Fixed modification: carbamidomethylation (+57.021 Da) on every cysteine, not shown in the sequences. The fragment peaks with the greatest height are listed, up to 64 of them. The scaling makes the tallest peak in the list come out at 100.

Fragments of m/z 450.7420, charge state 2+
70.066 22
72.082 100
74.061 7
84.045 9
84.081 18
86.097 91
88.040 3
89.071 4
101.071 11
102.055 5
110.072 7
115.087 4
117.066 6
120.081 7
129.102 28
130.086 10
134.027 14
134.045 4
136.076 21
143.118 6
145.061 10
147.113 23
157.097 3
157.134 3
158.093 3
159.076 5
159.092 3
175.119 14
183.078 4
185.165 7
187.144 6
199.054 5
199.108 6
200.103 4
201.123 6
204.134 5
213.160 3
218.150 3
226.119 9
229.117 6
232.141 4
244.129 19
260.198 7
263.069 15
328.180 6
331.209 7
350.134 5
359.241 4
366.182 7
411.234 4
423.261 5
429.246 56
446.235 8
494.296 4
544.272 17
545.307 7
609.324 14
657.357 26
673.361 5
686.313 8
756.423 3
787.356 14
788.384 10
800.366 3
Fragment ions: 70.07 -> imm P, 72.08 -> imm V, 84.05 -> imm Q-17, 84.08 -> imm K-17, 86.10 -> imm L/I, 88.04 -> imm D, 101.07 -> imm Q, 117.07 -> a2, 129.10 -> y1-18, 130.09 -> y1-17, 145.06 -> b2, 147.11 -> y1, 157.10 -> int(GV), 185.17 -> int(VL-28), 201.12 -> int(LD-28), 204.13 -> y2, 213.16 -> int(VL), 226.12 -> b3-18, 229.12 -> int(LD), 244.13 -> b3, 411.23 -> y4-18, 429.25 -> y4, 544.27 -> y5, 657.36 -> y6, 756.42 -> y7
Best hit: SGVLDPQGK 99%
Mods: none; Chemical formula: C38H65N11O14; Monoisotopic mass: 899.4712 Da; Precursor error: -2.0 ppm; Intensity explained: 65%; Cleavages seen: 6 of 8; Protein match: Phosphoribosylformylglycinamidine synthase subunit PurS (purS, A0ABX6EG03)

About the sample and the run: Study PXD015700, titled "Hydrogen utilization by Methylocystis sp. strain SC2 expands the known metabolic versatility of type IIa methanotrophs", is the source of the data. The sample was obtained from Methylocystis hydrogenophila. The study tests whether the type IIa methanotroph Methylocystis sp. strain SC2 can use hydrogen together with methane to raise biomass and protein yield. Cultures were grown at different CH4/O2 ratios with or without added H2, and their proteomes were compared by label-free proteomics. Protease: trypsin. Spectrometer: Q Exactive.